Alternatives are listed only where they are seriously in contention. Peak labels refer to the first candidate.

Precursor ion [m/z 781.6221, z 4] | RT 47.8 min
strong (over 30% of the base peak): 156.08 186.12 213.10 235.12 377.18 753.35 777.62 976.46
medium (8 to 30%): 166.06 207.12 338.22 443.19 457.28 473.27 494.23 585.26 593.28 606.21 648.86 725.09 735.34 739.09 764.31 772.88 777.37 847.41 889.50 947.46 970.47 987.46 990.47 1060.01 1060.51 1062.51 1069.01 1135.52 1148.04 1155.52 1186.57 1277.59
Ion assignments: y1 = 156.08 | internal-GK = 186.12 | internal-PH-CO = 207.12 | y2 = 213.10 | internal-PH = 235.12 | b4-H2O = 338.22 | y8++ = 377.18 | y4 = 443.19 | b5 = 457.28 | y10++ = 494.23 | y6 = 585.26 | y12++ = 593.28 | y8-H2O = 735.34 | y29++++ = 739.09 | y8 = 753.35 | precursor-NH3++++ = 777.37 | precursor-NH3++++ iso1 = 777.62 | y19++ = 976.46 | y10 = 987.46 | b21-H2O++ = 1060.01 | b21-NH3++ = 1060.51 | y21++ = 1062.51 | b21++ = 1069.01 | y23++ = 1148.04 | b12-NH3 = 1155.52
First choice: GLGKTEDQGNATPSERAPEPTPHPAAATEGH
How sure: 0.90
Mods: none; Precursor mass error: -1.9 ppm; Explained intensity: 80%; Bond coverage: 12 of 30; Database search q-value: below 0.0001; Protein match: Uncharacterized protein (SPO0644, Q5LVQ6); Protein's organism: Ruegeria pomeroyi; Measured neutral mass: 3122.459 Da

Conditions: The study covers Alteromonas macleodii and Ruegeria pomeroyi DSS-3. The sample: strain: DSS-3; material: cells; medium: acetate. Digestion: trypsin. Spectra from Orbitrap Fusion.